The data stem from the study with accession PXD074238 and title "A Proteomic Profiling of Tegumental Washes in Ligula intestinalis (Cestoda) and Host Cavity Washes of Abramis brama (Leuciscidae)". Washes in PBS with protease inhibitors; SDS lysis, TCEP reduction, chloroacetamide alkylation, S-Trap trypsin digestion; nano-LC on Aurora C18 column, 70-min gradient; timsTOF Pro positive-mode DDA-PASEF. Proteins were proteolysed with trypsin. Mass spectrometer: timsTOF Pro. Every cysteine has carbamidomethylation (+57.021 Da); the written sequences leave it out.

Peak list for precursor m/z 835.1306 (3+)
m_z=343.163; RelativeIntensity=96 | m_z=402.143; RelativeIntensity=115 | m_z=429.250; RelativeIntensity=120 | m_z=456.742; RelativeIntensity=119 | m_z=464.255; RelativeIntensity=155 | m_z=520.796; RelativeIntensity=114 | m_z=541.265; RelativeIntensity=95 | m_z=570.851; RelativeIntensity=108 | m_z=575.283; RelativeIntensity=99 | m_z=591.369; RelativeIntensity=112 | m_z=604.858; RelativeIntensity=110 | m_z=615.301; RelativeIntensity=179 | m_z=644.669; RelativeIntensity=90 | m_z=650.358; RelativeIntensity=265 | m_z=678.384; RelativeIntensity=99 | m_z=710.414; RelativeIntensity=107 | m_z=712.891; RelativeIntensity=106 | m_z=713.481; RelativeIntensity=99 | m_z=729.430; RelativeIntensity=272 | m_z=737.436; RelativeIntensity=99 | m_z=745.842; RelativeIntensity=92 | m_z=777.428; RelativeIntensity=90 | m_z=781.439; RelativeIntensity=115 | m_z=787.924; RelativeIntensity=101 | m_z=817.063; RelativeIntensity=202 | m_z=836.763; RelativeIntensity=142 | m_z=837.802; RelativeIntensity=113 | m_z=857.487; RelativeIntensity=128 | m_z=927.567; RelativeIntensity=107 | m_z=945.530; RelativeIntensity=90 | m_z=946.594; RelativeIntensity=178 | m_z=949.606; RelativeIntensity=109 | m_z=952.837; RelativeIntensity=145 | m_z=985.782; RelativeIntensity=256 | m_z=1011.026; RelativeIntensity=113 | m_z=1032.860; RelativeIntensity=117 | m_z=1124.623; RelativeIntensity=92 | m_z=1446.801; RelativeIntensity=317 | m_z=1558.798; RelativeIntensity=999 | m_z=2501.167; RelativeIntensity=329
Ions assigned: 343.163 QDV internal; 429.250 y7^2+; 464.255 y8-NH3^2+; 520.796 y9-NH3^2+; 615.301 PPCFL internal; 650.358 b12^2+; 729.430 y6; 857.487 y7; 927.567 b9-H2O; 1446.801 b13; 1558.798 y13
Best candidate: LQLGIHGLLPPCFLSQDVQVLR - 60%; else something unlisted - 40%